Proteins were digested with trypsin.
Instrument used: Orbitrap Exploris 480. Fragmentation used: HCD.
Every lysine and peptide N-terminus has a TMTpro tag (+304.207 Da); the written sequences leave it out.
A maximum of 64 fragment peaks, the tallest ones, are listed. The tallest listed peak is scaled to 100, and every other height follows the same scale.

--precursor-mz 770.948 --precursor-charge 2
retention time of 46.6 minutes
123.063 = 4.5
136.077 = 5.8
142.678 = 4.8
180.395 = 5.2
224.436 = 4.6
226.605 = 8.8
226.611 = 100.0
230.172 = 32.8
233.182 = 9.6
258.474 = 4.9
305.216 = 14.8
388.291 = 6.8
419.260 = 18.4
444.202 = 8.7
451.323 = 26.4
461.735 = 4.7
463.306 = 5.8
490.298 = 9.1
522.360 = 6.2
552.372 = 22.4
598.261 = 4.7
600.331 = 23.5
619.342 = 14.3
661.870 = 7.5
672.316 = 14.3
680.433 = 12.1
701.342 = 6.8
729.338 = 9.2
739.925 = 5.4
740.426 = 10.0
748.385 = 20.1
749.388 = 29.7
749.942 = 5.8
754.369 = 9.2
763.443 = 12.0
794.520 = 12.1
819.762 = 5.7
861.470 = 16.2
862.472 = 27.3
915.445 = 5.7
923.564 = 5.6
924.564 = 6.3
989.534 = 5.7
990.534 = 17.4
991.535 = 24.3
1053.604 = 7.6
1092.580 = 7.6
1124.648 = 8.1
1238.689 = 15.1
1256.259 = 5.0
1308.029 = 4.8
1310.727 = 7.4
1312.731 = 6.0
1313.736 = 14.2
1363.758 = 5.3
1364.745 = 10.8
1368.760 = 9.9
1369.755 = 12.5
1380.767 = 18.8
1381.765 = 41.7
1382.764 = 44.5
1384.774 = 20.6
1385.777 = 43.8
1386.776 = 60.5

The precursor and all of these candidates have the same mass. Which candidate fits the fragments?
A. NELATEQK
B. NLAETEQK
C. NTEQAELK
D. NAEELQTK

Candidate D. Matched b and y fragment ions: 2 for A, 2 for B, 2 for C and 9 for D.

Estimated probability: 99%
Matched peaks: 451.32: y1; 552.37: y2; 748.39: b4; 419.26: b1; 861.47: b5; 305.22: tag ion; 619.34: b3; 680.43: y3; 490.30: b2; 989.53: b6